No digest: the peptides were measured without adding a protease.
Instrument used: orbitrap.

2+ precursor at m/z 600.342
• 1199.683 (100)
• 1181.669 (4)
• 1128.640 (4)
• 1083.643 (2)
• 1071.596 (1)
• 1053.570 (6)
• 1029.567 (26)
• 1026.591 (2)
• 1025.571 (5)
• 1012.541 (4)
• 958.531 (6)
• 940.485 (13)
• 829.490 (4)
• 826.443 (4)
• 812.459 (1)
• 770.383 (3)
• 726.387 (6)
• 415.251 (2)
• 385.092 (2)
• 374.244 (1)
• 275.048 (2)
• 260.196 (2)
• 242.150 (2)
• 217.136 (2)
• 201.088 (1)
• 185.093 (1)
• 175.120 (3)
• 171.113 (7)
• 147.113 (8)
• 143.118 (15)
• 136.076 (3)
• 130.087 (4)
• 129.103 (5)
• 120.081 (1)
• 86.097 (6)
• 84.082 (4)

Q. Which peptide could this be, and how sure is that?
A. AVAEVRAENLK (very strong, 99%)

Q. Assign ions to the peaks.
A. 84.082 [immonium K-NH3] | 86.097 [immonium L/I] | 129.103 [y1-H2O+] | 130.087 [y1-NH3+] | 143.118 [a2+] | 147.113 [y1+] | 171.113 [b2+] | 201.088 [int. AE] | 242.150 [b3+] | 260.196 [y2+] | 374.244 [y3+] | 415.251 [y7++] | 812.459 [y7-NH3+] | 826.443 [b8+] | 829.490 [y7+] | 940.485 [b9+] | 958.531 [y8+] | 1012.541 [y9-NH3+] | 1025.571 [a10+] | 1029.567 [y9+] | 1053.570 [b10+] | 1128.640 [y10+] | 1199.683 [precursor+]

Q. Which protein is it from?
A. Nucleoprotein TPR (TPR, P12270), residues 775 to 785.